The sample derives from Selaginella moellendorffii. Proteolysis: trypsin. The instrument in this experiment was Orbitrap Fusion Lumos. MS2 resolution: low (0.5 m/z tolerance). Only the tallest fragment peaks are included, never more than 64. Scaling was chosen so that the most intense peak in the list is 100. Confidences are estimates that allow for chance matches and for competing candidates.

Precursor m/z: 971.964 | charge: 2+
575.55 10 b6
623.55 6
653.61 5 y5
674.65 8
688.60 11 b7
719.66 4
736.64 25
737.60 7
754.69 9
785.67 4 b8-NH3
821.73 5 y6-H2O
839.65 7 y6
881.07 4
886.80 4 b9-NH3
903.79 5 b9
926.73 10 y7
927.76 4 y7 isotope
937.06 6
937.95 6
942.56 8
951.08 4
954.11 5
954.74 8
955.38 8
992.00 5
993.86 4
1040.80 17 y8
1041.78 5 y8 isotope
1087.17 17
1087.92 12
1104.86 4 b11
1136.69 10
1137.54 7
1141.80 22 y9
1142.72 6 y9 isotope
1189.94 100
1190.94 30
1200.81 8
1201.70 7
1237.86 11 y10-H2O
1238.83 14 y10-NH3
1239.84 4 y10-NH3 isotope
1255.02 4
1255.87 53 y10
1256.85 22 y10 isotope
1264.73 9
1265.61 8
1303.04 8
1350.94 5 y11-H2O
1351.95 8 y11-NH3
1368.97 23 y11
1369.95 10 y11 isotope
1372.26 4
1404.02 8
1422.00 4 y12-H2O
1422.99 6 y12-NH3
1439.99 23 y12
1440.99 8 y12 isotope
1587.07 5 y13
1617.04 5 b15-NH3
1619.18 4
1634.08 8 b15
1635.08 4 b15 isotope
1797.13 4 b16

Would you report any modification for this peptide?
No, there is none to report.

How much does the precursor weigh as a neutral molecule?
The value is 1941.913 Da, the product of (m/z − 1.00728) and 2.

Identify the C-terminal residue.
K, lysine.

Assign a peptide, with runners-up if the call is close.
GIDAFALNTNSWEDVYK (confident)

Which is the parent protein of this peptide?
Glycoside hydrolase family 71 protein (SELMODRAFT_73523, D8QMT1), residues 57 to 73.

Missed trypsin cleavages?
None were missed.

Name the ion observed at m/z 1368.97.
m/z 1368.97 corresponds to y11, i.e. the last 11 residues (LNTNSWEDVYK), charge 1+.